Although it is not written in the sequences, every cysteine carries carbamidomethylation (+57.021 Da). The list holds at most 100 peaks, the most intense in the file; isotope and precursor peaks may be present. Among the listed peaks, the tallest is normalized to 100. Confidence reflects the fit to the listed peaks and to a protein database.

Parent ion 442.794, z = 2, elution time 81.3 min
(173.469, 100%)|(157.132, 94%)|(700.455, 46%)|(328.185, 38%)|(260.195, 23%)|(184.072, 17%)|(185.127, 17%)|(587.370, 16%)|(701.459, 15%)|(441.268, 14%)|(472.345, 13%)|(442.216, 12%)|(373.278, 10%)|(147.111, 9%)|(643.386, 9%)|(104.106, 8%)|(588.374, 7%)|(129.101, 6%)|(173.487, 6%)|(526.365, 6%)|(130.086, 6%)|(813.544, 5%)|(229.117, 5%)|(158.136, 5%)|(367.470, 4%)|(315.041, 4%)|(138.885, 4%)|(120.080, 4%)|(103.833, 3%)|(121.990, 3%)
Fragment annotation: y1-H2O at 129.101, y1-NH3 at 130.086, y1 at 147.111, a2 at 157.132, a2 isotope at 158.136, b2 at 185.127, int(LD) at 229.117, y2 at 260.195, int(LDV) at 328.185, y3 at 373.278, int(ILDV) at 441.268, y4 at 472.345, y5 at 587.370, y5 isotope at 588.374, y6 at 700.455, y6 isotope at 701.459, y7 at 813.544
Best candidate: AILDVLLK
Estimated probability: 99%
Formula: C42H77N9O11 | Calculated monoisotopic mass: 883.5743 Da | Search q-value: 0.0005 | Observed mass: 883.573 Da | Order not fixed by the main ion series: none

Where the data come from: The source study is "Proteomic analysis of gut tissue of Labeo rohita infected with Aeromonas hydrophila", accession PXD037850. Source organism: Labeo rohita. Recorded for this sample: material: intestine tissue; treatment: vehicle (PBS injection); time: 48 hours post infection. The digesting enzyme was trypsin. Run on Orbitrap Fusion, fragmented with HCD.